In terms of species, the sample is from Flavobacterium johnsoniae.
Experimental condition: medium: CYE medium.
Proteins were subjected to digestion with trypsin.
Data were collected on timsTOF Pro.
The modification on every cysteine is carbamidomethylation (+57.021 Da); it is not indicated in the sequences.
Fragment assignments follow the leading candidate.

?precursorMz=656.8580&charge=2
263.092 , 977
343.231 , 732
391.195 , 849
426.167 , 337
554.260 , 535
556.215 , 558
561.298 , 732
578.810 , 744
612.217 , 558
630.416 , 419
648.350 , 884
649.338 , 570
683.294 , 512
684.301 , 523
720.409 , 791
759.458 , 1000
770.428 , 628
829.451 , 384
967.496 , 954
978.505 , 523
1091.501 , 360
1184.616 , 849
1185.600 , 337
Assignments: y6 (630.42), y7 +E (759.46), y10 +DFY (1184.62), b3 +KDF (391.20), b4 +Y (554.26), b5 +E (683.29), precursor-NH3++ (648.35), int DFY (426.17)
Top candidate: KDFYEILGISK
Assignment confidence: 0.90
Not ruled out: none in contention
Precursor error: -4.6 ppm | Explained intensity: 36% | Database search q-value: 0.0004 | Taxon: Flavobacterium johnsoniae | Residues the ladder does not order: D2-F3, I6-K11